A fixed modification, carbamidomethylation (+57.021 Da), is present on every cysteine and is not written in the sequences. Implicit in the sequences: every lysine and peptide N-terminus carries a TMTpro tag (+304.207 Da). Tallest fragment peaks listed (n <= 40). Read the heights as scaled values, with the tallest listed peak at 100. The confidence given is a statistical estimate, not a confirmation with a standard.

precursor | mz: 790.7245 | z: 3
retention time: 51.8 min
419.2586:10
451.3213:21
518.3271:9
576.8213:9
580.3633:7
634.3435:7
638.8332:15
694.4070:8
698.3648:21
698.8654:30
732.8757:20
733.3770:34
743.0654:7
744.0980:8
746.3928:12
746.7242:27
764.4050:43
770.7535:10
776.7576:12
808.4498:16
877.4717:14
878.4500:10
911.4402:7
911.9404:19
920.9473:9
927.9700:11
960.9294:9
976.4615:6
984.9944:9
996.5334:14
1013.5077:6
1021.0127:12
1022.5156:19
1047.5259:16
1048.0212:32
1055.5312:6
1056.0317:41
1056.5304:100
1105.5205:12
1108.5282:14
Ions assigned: y1 +K 451.32; y2 +E 580.36; y3 +N 694.41; y4 +N 808.45; y13^2+ 976.46; b1 +N 419.26; b2 +V 518.33; b6 996.53; b7^2+ +R 576.82; b9^2+ +NE 698.36; y5-H3PO4 877.47; y8-H3PO4^2+ 638.83; b10-H3PO4^2+ 732.88; b13-H3PO4^2+ 911.44; b9^2+ iso1 698.87; b10-H3PO4^2+ iso1 733.38
Leading candidate: NVTTFERNES[Phospho]NNEK
ID confidence: almost certain, 99%
PTMs: phosphorylation on S10
Elemental formula: C84[13C]14H159N24[15N]4O37P
Cleavages seen: 9 of 13
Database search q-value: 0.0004
From protein: SPRY domain, putative (PF3D7_0826300, Q8IB96)
Residues: 130-143
Organism: Plasmodium falciparum

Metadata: Species of origin: Plasmodium falciparum 3D7. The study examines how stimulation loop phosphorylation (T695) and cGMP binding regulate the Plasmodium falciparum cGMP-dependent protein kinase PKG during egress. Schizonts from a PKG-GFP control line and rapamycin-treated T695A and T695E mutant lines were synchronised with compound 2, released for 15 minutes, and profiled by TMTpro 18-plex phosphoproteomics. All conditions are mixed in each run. Recorded for this sample: strain: 3D7; material: schizonts; treatment: compound 2 for 2 h then washout for 15 min; extract: phosphopeptides (SMOAC TiO2 and Fe-NTA), high pH reversed-phase fraction; tmt mix: PKG-GFP control, pkg T695A and pkg T695E lines (rapamycin treated), 3 biological x 2 technical replicates; fraction: 4. The digest was prepared with trypsin. Instrument = Orbitrap Eclipse; fragmentation = CID.